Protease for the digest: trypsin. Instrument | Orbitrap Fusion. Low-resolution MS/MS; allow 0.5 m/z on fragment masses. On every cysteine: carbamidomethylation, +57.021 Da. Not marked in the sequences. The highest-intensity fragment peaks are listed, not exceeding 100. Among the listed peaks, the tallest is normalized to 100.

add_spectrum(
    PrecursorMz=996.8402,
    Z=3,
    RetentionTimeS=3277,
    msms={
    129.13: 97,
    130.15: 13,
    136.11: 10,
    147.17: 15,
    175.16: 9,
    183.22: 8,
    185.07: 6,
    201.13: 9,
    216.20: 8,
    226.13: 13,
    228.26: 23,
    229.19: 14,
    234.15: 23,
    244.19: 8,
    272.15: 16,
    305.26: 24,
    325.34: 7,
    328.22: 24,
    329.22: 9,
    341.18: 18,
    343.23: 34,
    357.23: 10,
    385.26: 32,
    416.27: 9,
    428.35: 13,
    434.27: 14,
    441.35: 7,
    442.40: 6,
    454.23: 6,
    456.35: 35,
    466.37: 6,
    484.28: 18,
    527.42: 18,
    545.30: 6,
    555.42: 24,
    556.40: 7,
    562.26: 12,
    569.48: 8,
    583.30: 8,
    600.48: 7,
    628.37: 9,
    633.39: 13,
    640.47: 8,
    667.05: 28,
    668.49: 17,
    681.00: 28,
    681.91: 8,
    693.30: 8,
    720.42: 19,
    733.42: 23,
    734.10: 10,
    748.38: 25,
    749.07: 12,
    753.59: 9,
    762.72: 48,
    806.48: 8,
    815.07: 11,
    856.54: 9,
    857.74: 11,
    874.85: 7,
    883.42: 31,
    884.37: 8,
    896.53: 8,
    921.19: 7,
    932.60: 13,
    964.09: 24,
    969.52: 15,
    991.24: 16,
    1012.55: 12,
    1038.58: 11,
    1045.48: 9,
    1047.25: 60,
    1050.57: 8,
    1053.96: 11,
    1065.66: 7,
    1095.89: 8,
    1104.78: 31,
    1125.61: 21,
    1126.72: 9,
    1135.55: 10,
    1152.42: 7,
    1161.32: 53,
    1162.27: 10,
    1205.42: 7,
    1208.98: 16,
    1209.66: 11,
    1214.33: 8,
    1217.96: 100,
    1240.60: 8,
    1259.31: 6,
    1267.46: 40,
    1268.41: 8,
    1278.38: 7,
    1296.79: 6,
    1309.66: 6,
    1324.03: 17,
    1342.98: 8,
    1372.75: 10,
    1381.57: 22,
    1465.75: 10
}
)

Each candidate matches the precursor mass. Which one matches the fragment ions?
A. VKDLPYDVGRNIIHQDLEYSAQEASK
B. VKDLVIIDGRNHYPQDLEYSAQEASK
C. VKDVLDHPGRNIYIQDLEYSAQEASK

VKDLVIIDGRNHYPQDLEYSAQEASK, candidate B.

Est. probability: 99%
Labelled peaks: 147.17 -> y1, 234.15 -> y2, 305.26 -> y3, 434.27 -> y4, 562.26 -> y5, 633.39 -> y6, 720.42 -> y7, 1012.55 -> y9, 1125.61 -> y10, 1240.60 -> y11, 1465.75 -> y13, 733.42 -> y13++, 815.07 -> y14++, 1047.25 -> y18++, 1104.78 -> y19++, 1161.32 -> y20++, 1217.96 -> y21++, 1267.46 -> y22++, 1324.03 -> y23++, 1381.57 -> y24++, 921.19 -> y24+++, 228.26 -> b2, 343.23 -> b3, 456.35 -> b4, 555.42 -> b5, 668.49 -> b6, 896.53 -> b8, 681.00 -> b12++, 762.72 -> b13++, 932.60 -> b16++, 1053.96 -> b18++, 1214.33 -> b21++, 1278.38 -> b22++, 1342.98 -> b23++, 129.13 -> y1-H2O, 216.20 -> y2-H2O, 416.27 -> y4-H2O, 545.30 -> y5-NH3, 325.34 -> b3-H2O, 1205.42 -> b21-H2O++, 428.35 -> a4, 527.42 -> a5, 640.47 -> a6, 753.59 -> a7 or b13-H2O++, 883.42 -> y8 or y15++, 991.24 -> precursor-H2O+++, 136.11 -> immonium Y, 556.40 -> b5 13C, 1126.72 -> y10 13C